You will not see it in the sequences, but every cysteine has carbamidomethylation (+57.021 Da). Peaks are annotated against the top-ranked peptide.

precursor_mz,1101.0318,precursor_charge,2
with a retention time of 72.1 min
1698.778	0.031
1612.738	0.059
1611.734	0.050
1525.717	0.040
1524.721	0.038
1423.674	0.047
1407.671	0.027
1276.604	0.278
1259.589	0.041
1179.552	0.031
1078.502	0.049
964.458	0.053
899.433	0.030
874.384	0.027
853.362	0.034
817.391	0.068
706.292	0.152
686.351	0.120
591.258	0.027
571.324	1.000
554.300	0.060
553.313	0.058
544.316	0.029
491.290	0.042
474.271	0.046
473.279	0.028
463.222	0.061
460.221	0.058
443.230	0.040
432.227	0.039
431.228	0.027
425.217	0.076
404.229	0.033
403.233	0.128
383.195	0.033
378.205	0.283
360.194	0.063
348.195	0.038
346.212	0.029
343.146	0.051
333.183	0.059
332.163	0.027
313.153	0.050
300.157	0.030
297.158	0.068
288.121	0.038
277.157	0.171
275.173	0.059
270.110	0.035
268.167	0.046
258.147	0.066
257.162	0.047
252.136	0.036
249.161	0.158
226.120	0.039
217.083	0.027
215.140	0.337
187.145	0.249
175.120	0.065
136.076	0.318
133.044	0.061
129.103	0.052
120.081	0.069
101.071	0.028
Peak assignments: 101.07: imm Q, 120.08: imm F, 129.10: y1-H2O, 136.08: imm Y, 187.15: a2, 215.14: b2, 217.08: DT internal, 226.12: PAG internal, 249.16: LY-CO internal, 257.16: y2-H2O, 258.15: y2-NH3, 270.11: ADT-H2O internal, 275.17: y2, 277.16: LY internal, 288.12: ADT internal, 297.16: PAGA internal, 300.16: LAD internal, 313.15: PTN internal, 346.21: y3, 348.20: YLA internal, 360.19: b3-H2O, 378.21: b3, 403.23: y4, 425.22: PAGAQ internal, 460.22: FPTN internal, 463.22: YLAD internal, 473.28: b4-H2O, 474.27: y5, 491.29: b4, 544.32: b5-H2O, 554.30: y6-NH3, 571.32: y6, 686.35: y7, 706.29: PTNFMD internal, 817.39: y8, 964.46: y9, 1078.50: y10, 1179.55: y11, 1259.59: y12-NH3, 1276.60: y12, 1423.67: y13, 1524.72: y14, 1525.72: y14 isotope, 1612.74: b14-H2O
Candidate: TLYLADTFPTNFMDPAGAQK
Probability: 99%
PTMs: none
Chemical formula: C100H149N23O31S
Precursor mass error: -0.9 ppm
Share of listed intensity explained: 86%
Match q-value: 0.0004
Source protein: Plasma serine protease inhibitor isoform X1 (SERPINA5, A0A6J2B1I8)
Residues: 166-185
Precursor neutral mass: 2200.049 Da
Order not fixed by the main ion series: T1-L2, A5-D6, Q19-K20

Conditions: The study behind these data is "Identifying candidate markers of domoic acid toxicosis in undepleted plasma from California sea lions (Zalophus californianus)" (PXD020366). Organism: Zalophus californianus. The sample: material: plasma, undepleted. Protease used: trypsin. Acquired on Orbitrap Fusion Lumos.